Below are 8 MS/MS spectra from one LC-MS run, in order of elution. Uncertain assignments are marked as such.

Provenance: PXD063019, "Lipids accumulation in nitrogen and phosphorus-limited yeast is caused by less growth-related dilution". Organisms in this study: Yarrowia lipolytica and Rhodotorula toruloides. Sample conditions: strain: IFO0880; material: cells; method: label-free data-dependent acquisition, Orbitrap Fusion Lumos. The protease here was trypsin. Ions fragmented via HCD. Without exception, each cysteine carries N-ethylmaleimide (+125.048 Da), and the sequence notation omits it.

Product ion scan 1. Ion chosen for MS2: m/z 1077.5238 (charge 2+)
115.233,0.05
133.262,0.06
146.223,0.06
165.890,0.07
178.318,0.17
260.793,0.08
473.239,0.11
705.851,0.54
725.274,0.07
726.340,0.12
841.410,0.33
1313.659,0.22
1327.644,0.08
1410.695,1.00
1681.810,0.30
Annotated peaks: 473.24 b5; 705.85 y14^2+; 726.34 b8-H2O; 841.41 b9; 1313.66 y13; 1410.70 y14; 1681.81 y17
Possible identities:
* AATQTPSSPPPTSPNGTQASTR	0.60

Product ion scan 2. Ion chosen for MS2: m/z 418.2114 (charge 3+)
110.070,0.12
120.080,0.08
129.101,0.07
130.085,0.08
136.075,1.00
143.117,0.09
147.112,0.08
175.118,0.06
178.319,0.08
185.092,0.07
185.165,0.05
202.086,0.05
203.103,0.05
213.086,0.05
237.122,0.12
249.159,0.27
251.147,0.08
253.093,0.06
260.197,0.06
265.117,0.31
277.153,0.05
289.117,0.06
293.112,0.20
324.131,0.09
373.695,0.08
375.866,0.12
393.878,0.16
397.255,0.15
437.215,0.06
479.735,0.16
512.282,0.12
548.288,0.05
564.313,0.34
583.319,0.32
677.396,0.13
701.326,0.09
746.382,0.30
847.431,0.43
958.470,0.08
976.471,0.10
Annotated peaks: 110.07 immonium H; 129.10 y1-H2O; 130.09 y1-NH3; 136.08 immonium Y; 147.11 y1; 237.12 int TY-CO; 249.16 a2; 253.09 int DH; 260.20 y2; 265.12 int TY; 277.15 b2; 293.11 int YE; 324.13 int ADH; 373.70 y6^2+; 397.26 y3; 437.22 int ADHL; 479.74 y8-H2O^2+; 512.28 y4; 583.32 y5; 746.38 y6; 847.43 y7; 958.47 y8-H2O; 976.47 y8
Possible identities:
* IYETYADHLK	0.99
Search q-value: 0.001 | Residues whose order the peaks leave open: I1-Y2

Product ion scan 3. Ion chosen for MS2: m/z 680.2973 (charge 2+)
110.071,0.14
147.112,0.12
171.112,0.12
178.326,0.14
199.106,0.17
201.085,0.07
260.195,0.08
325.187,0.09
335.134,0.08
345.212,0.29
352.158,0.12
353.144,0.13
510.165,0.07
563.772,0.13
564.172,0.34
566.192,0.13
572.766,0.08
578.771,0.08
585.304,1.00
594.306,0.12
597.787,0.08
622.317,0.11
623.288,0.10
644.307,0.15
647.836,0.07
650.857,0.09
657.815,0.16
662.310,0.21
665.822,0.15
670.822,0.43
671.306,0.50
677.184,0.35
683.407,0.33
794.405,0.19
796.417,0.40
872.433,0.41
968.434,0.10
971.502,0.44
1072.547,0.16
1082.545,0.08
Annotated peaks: -
Possible identities: unidentified

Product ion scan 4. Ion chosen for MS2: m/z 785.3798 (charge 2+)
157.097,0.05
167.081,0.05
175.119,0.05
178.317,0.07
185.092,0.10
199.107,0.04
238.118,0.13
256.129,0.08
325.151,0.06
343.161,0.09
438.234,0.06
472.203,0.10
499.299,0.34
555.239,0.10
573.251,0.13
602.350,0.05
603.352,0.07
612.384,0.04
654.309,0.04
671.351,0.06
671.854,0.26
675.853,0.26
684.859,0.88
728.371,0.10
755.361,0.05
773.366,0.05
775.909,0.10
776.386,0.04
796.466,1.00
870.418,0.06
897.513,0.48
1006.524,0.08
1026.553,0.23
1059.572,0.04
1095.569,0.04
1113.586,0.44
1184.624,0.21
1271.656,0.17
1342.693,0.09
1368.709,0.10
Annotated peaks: -
Possible identities: no peptide assigned

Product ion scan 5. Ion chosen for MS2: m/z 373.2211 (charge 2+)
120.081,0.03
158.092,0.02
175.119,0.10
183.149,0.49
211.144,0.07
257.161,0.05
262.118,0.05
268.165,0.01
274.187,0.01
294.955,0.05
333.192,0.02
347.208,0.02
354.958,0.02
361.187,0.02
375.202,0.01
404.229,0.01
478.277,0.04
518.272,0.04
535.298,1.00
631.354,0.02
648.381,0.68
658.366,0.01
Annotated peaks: 120.08 immonium F; 158.09 y1-NH3; 175.12 y1; 257.16 y2-NH3; 268.17 b3; 274.19 y2; 404.23 y3-NH3; 478.28 y4
Possible identities:
* APVGFVR	0.35
* PIAAAFR	0.15
* PAVGFVR	0.05

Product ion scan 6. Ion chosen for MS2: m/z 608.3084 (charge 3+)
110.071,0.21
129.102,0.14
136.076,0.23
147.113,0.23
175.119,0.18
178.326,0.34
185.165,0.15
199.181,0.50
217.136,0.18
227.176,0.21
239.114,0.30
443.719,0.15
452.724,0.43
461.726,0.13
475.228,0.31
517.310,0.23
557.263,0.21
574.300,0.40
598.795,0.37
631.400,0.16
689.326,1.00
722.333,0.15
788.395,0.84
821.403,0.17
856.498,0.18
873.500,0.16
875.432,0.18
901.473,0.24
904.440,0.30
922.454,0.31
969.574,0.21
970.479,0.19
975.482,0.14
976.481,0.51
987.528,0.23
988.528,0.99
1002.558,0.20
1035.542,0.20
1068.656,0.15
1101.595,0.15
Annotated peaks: -
Possible identities: none found

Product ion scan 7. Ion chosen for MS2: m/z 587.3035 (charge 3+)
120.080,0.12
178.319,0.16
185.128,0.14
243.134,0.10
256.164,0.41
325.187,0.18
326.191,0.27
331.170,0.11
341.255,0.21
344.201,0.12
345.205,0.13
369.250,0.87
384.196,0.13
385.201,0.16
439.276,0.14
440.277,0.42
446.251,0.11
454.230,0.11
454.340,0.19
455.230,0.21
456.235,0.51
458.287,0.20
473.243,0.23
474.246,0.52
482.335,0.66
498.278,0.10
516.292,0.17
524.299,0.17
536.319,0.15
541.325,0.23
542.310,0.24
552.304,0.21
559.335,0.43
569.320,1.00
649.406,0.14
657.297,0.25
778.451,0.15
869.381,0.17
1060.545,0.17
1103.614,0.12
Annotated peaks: 120.08 immonium F; 536.32 y4; 552.30 y9^2+; 649.41 y5; 657.30 b7; 778.45 y6; 869.38 b9; 1103.61 y9
Possible identities:
* RGDAAGEPDLELFLTR	0.90
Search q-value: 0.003 | Organism: Rhodotorula toruloides | Residues whose order the peaks leave open: R1-E7, P8-D9, F13-R16

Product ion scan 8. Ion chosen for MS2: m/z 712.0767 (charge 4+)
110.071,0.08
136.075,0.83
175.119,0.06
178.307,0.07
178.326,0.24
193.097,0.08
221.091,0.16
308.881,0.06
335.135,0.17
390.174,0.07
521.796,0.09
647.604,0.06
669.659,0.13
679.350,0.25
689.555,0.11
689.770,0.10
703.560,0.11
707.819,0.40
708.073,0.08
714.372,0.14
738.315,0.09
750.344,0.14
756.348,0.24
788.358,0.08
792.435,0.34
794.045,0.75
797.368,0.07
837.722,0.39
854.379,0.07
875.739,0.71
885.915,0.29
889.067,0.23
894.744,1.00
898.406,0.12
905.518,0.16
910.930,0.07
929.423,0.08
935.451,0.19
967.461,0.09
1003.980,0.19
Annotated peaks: 110.07 immonium H; 136.08 immonium Y; 175.12 y1; 193.10 a2; 221.09 b2; 335.14 b3; 521.80 y9^2+; 669.66 y17^3+; 679.35 y6; 707.82 prec-NH3^4+; 708.07 prec-NH3^4+ isotope; 714.37 y13^2+; 756.35 y19^3+; 792.44 y7; 794.05 y20^3+; 837.72 y21^3+; 875.74 y22^3+; 885.92 y15^2+; 894.74 y23^3+; 905.52 y8; 935.45 y16^2+; 1003.98 y17^2+
Possible identities:
* YGNMLEMHVCDNVGDHLIGNVYAR	0.99
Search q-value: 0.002 | Organism: Rhodotorula toruloides | Residues whose order the peaks leave open: E6-M7, C10-D11, N12-D15, G19-A23